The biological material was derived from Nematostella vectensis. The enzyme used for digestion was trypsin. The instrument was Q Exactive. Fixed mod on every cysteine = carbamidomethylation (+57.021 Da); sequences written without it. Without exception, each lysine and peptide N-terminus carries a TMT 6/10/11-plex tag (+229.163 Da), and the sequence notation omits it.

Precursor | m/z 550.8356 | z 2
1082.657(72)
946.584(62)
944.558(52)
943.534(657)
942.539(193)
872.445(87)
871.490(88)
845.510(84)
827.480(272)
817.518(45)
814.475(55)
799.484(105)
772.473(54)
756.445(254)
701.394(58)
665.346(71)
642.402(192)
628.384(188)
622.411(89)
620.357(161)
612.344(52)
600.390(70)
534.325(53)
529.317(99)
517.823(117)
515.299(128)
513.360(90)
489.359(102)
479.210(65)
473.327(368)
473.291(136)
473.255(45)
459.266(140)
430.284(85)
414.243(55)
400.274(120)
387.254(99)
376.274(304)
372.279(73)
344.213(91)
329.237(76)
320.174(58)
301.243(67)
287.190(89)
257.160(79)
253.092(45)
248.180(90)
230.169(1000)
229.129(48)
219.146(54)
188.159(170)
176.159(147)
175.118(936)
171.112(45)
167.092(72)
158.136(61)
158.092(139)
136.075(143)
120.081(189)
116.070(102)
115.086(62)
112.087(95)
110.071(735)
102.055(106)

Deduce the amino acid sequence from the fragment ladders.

The uncharged mass of the precursor at m/z 550.8356 (2+) is 1099.657 Da.

y series, C-terminal residue first, counted from water plus a proton (19.018):
y1 175.118: +156.100 = R
y(n) 459.266: +284.148 = a gap that could be Q + R
y(n) 701.394: +242.128 = a gap that could be E + L/I
y(n) 814.475: +113.081 = L/I
From the end of the y ladder to the whole peptide (MH+): 286.19 = G with the terminal +229.16

b series, N-terminal end first, starting from the mass of a proton (1.007):
b1 287.190: +286.183 = G with the terminal +229.16
b2 400.274: +113.084 = L/I
b3 513.360: +113.086 = L/I
b4 642.402: +129.042 = E
b5 756.445: +114.043 = N
b6 827.480: +71.035 = A
From the final b ion to the whole peptide (MH+ minus water): 255.17 = a gap that could be R + V

Given the precursor mass, the b ion at 827.480 and the y ion at 175.118 break bonds that are 99.07 apart: V

This spectrum was matched to GILENAVR, which has a computed mass of 1099.655 Da. Note that the steps do not separate L from I.

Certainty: very high, 99%
Peak identities: 175.118 [y1], 459.266 [y4], 701.394 [y6], 814.475 [y7], 287.190 [b1], 400.274 [b2], 513.360 [b3], 642.402 [b4], 756.445 [b5], 827.480 [b6], 158.092 [y1-NH3], 257.160 [y2-NH3], 372.279 [a2], 799.484 [a6], 102.055 [imm E], 112.087 [imm R-NH3], 230.169 [cleaved tag]